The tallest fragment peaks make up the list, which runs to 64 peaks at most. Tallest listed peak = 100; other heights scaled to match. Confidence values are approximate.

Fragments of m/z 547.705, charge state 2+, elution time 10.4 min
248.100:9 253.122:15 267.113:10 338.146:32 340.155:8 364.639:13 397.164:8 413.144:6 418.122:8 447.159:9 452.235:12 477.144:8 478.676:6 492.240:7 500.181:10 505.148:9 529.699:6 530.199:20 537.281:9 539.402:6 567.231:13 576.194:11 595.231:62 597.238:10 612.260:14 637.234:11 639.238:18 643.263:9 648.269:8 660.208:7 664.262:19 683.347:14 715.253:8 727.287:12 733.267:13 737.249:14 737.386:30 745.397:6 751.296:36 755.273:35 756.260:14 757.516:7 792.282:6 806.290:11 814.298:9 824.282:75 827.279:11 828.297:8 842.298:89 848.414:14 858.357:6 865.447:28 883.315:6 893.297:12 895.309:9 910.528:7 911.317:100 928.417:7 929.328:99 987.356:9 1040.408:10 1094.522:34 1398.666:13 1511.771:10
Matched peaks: 253.122: y2 +SF, 340.155: y3 +S, 500.181: y4 +C(+57.02), 660.208: y5 +C(+57.02), 828.297: y7 +AP, 267.113: b2 +EH, 338.146: b3 +A, 595.231: b5 +PC(+57.02), 755.273: b6 +C(+57.02), 842.298: b7 +S, 929.328: b8 +S, 737.249: b6-H2O, 824.282: b7-H2O, 911.317: b8-H2O, 814.298: a7, 418.122: internal PC(+57.02)C(+57.02)
Proposed peptide: EHAPC(+57.02)C(+57.02)SSF - very strong, 99%
Modified residues: carbamidomethylation on C5 and carbamidomethylation on C6 | Elemental formula: C44H63N13O16S2 | Calculated monoisotopic mass: 1093.3957 Da | Bond coverage: 7 of 8 | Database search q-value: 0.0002 | Measured neutral mass: 1093.395 Da | Peptide ends: one end was not made by the enzyme

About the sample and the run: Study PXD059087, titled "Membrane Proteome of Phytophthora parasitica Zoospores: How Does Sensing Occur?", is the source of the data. Sample organism: Phytophthora nicotianae. The sample: material: zoospore flagella membrane fraction; time: zoospore stage; medium: V8 liquid medium, then 2% water agar for 7 days, zoospores released in water; extract: membrane-enriched (Mem-PER), SDS-PAGE gel band in-gel tryptic digest. The peptides result from digestion with trypsin. The experiment used timsTOF Pro as its mass spectrometer.